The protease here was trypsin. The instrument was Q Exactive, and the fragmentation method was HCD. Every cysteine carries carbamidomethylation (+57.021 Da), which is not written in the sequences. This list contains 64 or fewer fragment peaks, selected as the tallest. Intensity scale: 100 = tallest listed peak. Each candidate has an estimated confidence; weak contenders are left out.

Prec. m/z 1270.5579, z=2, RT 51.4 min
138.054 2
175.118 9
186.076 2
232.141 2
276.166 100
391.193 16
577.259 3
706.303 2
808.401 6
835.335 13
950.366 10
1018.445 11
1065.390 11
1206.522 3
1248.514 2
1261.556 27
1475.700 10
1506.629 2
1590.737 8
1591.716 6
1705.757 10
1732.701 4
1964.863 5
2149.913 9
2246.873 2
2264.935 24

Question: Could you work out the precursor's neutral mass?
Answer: 2539.101 Da, obtained as 2 × (m/z − 1.00728).

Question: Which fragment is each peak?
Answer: 175.118 y1, 276.166 y2, 391.193 y3, 577.259 y5, 706.303 y6, 808.401 b6, 835.335 y7, 950.366 y8, 1018.445 y17(2+), 1065.390 y9, 1261.556 precursor-H2O(2+), 1475.700 b12, 1506.629 y13, 1590.737 b13, 1705.757 b14, 1732.701 y15, 2149.913 b18, 2264.935 b19

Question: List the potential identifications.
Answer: EVFEFRPELVNDDDEEADDTR
P(correct): 0.99

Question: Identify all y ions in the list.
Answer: y1, y2, y3, y5, y6, y7, y8, y9, y13, y15 and y17.

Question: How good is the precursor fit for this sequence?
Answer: theoretical_mz=1270.5566; error=+1.0 ppm.